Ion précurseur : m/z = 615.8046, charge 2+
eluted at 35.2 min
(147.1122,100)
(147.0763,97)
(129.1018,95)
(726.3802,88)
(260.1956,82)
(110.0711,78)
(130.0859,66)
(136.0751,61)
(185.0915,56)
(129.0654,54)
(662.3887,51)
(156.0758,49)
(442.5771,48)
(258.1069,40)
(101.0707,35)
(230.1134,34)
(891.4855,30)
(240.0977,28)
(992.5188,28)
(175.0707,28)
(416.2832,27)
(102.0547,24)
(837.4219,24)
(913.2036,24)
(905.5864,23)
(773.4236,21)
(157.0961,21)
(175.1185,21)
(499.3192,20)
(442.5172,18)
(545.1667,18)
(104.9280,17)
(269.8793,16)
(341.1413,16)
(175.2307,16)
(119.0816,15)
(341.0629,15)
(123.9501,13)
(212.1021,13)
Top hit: SSTTQYM[+15.9949]GVLK
Reliability: 99%
Molecular formula: C52H87N13O19S; Calculated monoisotopic mass: 1229.5962 Da; Error: -1.3 ppm; Intensity explained: 59%; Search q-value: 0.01; Neutral mass: 1229.595 Da
Explained peaks: y1 at 147.1122; y2 at 260.1956; y4 at 416.2832; y6 at 726.3802; b2 at 175.0707; y1-H2O at 129.1018; y1-NH3 at 130.0859; y5-CH4SO at 499.3192; y6-CH4SO at 662.3887; y8-CH4SO at 891.4855; b3-H2O at 258.1069; a2 at 147.0763; int(GV) at 157.0961; int(TQ-H2O) at 212.1021; int(TQ) at 230.1134; Imm-Q at 101.0707; Imm-Y at 136.0751

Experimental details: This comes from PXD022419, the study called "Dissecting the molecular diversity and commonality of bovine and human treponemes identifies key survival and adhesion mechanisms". Sample conditions: material: cell pellet. Protein cleavage by trypsin. Mass spectrometer: Q Exactive.